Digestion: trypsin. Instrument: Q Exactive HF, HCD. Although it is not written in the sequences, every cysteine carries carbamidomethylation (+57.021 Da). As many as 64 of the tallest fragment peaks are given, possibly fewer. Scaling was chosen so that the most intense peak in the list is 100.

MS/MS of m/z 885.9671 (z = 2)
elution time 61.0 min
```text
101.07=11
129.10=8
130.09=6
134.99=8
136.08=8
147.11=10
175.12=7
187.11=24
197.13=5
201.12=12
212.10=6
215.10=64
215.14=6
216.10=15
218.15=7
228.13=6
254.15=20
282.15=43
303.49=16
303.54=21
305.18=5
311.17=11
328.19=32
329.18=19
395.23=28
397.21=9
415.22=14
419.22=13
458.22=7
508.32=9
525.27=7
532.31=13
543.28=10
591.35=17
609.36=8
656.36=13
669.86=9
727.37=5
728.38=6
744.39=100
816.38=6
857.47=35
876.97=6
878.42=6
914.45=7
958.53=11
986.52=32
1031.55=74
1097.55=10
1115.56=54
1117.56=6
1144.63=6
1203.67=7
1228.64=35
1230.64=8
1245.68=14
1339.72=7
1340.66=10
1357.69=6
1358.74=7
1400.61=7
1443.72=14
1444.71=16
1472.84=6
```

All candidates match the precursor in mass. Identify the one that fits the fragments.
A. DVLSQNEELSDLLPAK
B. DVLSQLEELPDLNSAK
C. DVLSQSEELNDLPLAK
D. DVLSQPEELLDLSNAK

Candidate B. Matching the b and y ions to the spectrum gives 8 for A, 17 for B, 8 for C and 10 for D.

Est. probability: 90%
Interpreted peaks:
101.07  Imm-Q
129.10  y1-H2O
130.09  y1-NH3
147.11  y1
187.11  a2
201.12  y2-NH3
215.10  b2
216.10  int SQ
218.15  y2
228.13  int LN
305.18  y3
311.17  int LSQ-H2O
328.19  b3
329.18  int LSQ
397.21  b4-H2O
415.22  b4
419.22  y4
458.22  int SQLE
525.27  b5-H2O
532.31  y5
543.28  b5
656.36  b6
669.86  y12-H2O++
727.37  y7-NH3
744.39  y7
857.47  y8
914.45  b8
986.52  y9
1097.55  y10-H2O
1115.56  y10
1228.64  y11
1443.72  y13
1444.71  y13 13C